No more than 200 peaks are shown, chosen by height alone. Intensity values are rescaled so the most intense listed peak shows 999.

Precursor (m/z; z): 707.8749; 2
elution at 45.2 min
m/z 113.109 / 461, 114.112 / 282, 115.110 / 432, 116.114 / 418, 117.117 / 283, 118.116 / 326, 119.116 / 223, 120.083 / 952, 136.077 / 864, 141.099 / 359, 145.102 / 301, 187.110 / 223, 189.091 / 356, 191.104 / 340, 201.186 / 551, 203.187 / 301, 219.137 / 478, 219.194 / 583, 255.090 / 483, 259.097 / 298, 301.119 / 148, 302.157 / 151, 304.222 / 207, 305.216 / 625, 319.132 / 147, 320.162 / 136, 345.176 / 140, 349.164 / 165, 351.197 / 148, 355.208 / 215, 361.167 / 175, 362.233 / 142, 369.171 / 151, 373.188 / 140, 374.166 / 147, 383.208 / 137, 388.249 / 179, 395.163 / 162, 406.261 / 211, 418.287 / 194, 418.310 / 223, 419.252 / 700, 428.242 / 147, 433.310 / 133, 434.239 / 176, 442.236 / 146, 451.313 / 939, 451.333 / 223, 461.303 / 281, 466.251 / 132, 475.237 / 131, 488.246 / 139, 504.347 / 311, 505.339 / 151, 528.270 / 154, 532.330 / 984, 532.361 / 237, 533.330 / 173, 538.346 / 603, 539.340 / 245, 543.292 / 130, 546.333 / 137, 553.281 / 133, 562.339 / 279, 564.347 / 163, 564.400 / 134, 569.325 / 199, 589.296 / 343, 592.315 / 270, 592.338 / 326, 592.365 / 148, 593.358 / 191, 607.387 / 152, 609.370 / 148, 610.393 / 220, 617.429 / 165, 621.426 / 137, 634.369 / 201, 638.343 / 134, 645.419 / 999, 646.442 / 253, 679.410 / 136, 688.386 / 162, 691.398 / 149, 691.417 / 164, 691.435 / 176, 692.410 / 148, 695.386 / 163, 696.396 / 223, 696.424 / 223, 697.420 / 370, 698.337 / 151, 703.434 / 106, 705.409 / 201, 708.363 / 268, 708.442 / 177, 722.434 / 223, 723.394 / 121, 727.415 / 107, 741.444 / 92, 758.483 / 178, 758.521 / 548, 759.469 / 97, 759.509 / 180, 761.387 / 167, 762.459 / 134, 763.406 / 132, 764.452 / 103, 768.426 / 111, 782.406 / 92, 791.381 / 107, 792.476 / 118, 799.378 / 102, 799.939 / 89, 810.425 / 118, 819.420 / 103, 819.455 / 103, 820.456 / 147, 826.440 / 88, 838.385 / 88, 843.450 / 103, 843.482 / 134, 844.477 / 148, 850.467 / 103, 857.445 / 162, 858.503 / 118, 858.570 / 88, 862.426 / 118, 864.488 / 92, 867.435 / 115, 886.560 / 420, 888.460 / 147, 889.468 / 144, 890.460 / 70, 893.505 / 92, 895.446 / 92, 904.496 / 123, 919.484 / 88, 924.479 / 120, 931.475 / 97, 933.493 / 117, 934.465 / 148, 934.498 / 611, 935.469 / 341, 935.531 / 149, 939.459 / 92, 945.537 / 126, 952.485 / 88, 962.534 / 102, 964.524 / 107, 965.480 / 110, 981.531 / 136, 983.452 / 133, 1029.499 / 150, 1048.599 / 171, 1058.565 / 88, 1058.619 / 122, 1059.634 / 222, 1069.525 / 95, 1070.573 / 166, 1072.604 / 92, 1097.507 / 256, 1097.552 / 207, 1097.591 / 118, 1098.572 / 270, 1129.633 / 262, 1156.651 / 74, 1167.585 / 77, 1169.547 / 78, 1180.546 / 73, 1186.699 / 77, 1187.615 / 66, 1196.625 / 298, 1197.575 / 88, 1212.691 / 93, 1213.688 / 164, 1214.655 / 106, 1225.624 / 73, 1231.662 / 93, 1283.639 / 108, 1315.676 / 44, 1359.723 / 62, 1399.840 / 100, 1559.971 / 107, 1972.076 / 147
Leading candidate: [iTRAQ8plex]-TWVQDYVSL
Conf.: moderate, 70%
Other contenders: other (very low, 30%)
Observed mass: 1413.735 Da
Peaks accounted for:
113.109 tag reporter
114.112 tag reporter
115.110 tag reporter
116.114 tag reporter
117.117 tag reporter
118.116 tag reporter
119.116 tag reporter
136.077 immonium Y
219.137 y_2+
305.216 tag ion
406.261 b_1+
564.347 a_2+
592.338 b_2+
691.417 b_3+
819.455 b_4+
934.498 b_5+
1097.552 b_6+
1196.625 b_7+
1283.639 b_8+

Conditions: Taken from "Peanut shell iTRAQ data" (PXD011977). The sample was taken from Arachis hypogaea. Sample conditions: run type: fraction series; material: shell; extract: high-pH reversed-phase peptide fraction; itraq channels: mixed treatment conditions. The protease here was trypsin. The experiment used TripleTOF 5600 as its mass spectrometer.